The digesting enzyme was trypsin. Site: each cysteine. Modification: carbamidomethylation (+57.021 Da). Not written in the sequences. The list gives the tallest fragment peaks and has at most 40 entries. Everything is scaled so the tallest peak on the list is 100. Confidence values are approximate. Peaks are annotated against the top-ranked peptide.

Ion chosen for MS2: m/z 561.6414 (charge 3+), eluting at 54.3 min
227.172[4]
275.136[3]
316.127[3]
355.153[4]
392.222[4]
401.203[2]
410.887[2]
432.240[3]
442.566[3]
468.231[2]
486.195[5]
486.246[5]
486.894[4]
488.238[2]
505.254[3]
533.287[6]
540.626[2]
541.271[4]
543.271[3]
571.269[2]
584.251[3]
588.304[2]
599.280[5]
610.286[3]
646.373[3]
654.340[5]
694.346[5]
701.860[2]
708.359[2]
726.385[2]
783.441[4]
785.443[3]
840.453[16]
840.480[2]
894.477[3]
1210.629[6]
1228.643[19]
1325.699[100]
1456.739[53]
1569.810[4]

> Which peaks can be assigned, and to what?
y4 (432.240) | y5 (533.287) | y6 (646.373) | y7 (783.441) | y7++ (392.222) | y8 (840.453) | y12 (1228.643) | y13 (1325.699) | y14 (1456.739) | y15 (1569.810) | b2 (227.172) | y12-H2O (1210.629) | y13-H2O++ (654.340) | internal LTDA (401.203) | internal PSTSIG (543.271)

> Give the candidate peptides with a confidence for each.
{"LIMPSTSIGHLTDAVK": "confident, 99%"}

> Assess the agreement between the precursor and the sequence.
Using the theoretical m/z of 561.6430, one obtains an error of -2.9 ppm.

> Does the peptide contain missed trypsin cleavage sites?
No missed cleavages.